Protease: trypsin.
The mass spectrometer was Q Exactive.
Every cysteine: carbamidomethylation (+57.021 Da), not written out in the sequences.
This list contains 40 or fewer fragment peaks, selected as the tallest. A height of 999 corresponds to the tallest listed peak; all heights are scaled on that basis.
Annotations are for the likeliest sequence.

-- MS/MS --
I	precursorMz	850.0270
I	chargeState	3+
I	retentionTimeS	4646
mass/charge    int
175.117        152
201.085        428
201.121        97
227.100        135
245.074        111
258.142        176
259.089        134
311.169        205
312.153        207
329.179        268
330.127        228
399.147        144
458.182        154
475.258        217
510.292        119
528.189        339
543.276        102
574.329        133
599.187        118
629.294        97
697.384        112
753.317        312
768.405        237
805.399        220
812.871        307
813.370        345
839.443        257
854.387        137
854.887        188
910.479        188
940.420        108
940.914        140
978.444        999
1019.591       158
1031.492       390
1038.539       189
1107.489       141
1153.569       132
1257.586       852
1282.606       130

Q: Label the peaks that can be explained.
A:
- 175.117: y(1) +R
- 475.258: y(4) +TQA
- 574.329: y(5) +V
- 768.405: y(7) +GH
- 839.443: y(8) +A
- 910.479: y(9) +A
- 1038.539: y(10) +Q
- 1153.569: y(11) +D
- 1282.606: y(12) +E
- 812.871: y(15)++ +PNM
- 201.085: b(2) +AE
- 330.127: b(3) +E
- 458.182: b(5) +AG
- 854.387: y(16)-H3PO4++
- 940.420: y(18)-H3PO4++
- 311.169: int. VTQ-H2O
- 329.179: int. VTQ
- 813.370: y(15)++ isotope
- 854.887: y(16)-H3PO4++ isotope
- 940.914: y(18)-H3PO4++ isotope

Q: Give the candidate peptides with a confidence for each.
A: AEEAGIGDT[Phospho]PNMEDQAAGHVTQAR
Estimated probability: 0.99

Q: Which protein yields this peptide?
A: Microtubule-associated protein TAU (Q3S2J1, Rattus norvegicus), residues 64 to 87; it is shared, with other genes numbering 1.

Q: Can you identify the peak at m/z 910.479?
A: At m/z 910.479: y(9), corresponding to the last 9 residues (AAGHVTQAR), charge 1+.

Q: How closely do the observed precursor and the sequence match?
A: m/z (calc) = 850.0305; error = -4.1 ppm.